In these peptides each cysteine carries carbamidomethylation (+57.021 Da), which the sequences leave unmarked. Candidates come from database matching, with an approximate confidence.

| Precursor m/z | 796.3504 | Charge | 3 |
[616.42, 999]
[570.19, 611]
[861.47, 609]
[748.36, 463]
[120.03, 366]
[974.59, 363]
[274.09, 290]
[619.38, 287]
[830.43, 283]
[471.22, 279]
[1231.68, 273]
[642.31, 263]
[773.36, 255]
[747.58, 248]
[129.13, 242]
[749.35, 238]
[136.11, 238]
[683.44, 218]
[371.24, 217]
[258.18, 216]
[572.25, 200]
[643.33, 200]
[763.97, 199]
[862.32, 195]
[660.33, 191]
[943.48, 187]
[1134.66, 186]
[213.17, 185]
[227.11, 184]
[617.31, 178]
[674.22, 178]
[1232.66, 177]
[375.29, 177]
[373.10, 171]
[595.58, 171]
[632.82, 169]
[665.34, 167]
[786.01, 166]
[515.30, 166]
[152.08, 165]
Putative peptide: EDQFS[Phospho]ALGLDPCLLEDELDK
Chance of being right: 0.99
Modifications: phosphorylation on S5 | Monoisotopic mass: 2386.0287 Da | Matched intensity: 63% | Backbone bonds with an ion: 9 of 19 | Source protein: Sodium-dependent neutral amino acid transporter SLC6A17 (SLC6A17, Q9H1V8) | Neutral mass: 2386.029 Da
Fragment annotation:
ion	m/z
y_3	375.29
y_5	619.38
y_6	748.36
y_7	861.47
y_8	974.59
y_9	1134.66
y_10	1231.68
y_10++	616.42
y_11++	674.22
b_3	373.10
y_1-H2O	129.13
b_2-H2O	227.11
b_6-H3PO4	660.33
b_7-H3PO4	773.36
b_8-H3PO4	830.43
b_9-H3PO4	943.48
b_10-H2O++	570.19
imm F	120.03
y_6 iso1	749.35
y_7 iso1	862.32
y_10 iso1	1232.66

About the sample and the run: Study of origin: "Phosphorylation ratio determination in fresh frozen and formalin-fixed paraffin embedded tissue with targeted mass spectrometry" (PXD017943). Sampled organism(s): Homo sapiens. Data were collected on Orbitrap Fusion Lumos. Fragment m/z values are accurate only to about 0.5.